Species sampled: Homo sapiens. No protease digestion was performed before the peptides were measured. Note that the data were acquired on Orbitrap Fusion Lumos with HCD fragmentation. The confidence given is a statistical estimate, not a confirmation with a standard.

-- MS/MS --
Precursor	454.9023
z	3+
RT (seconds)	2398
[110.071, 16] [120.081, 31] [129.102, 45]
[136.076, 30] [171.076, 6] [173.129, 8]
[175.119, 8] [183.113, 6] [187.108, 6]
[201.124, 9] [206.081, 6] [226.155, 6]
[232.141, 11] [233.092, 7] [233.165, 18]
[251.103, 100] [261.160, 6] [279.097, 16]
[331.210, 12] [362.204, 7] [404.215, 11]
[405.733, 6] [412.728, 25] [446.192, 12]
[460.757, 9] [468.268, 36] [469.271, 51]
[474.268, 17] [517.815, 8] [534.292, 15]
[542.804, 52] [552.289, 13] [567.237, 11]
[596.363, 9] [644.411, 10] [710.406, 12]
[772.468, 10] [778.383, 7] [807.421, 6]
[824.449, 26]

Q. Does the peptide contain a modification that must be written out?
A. No reportable modification.

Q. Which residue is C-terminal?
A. Residue: arginine (R).

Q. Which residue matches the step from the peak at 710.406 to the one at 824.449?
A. Delta = 114.043; match: asparagine (N) (residue mass 114.043).

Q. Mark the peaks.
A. 175.119 y1 +R | 232.141 y2 +G | 331.210 y3 +V | 468.268 y4 +H | 596.363 y5 +K | 710.406 y6 +N | 824.449 y7 +N | 412.728 y7 2+ | 469.271 y8 2+ +L | 542.804 y9 2+ +F | 362.204 y9 3+ | 279.097 b2 +DY | 807.421 y7-NH3 | 404.215 y7-NH3 2+ | 460.757 y8-NH3 2+ | 534.292 y9-NH3 2+ | 251.103 a2 | 233.165 int. FL-CO | 261.160 int. FL | 110.071 H immonium | 120.081 F immonium | 136.076 Y immonium

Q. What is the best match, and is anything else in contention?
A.
#1 DYFLNNKHVGR | 0.99